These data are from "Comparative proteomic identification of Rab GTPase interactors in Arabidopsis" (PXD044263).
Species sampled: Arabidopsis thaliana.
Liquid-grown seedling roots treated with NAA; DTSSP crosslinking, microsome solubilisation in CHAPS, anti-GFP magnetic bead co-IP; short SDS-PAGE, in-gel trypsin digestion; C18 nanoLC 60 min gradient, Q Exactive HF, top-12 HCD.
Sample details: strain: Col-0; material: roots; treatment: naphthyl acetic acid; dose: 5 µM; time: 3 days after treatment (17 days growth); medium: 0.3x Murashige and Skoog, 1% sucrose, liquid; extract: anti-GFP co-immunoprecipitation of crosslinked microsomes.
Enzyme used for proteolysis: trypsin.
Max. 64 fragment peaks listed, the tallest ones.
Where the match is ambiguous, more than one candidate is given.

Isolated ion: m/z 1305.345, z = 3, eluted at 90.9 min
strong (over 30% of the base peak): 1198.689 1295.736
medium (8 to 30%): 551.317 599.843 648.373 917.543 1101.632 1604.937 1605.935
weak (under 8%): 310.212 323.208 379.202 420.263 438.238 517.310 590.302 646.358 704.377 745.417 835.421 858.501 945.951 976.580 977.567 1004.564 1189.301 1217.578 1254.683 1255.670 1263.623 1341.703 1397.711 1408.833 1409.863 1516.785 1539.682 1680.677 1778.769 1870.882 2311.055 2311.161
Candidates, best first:
  KPPPPPPPPAFMSSSGGSDYSDLPVLPPPSPGLVLGFSK, highly likely, 90%
Mods: none; Chemical formula: C183H277N41O52S; Theoretical neutral mass: 3913.0012 Da; Matched intensity: 84%; Observed mass: 3913.013 Da; Residues whose order the peaks leave open: K1-P3, P6-A10, F11-M12, S14-L23, P24-V25, P31-V34, G36-K39
Fragment ions: 310.212 (internal LPV) | 323.208 (b3) | 420.263 (b4) | 438.238 (y4) | 517.310 (b5) | 551.317 (y5) | 599.843 (y12++) | 648.373 (y13++) | 917.543 (y9) | 976.580 (b10) | 1004.564 (y10) | 1101.632 (y11) | 1198.689 (y12) | 1254.683 (b12) | 1295.736 (y13) | 1341.703 (b13) | 1408.833 (y14) | 1604.937 (y16) | 1605.935 (y16 M+1)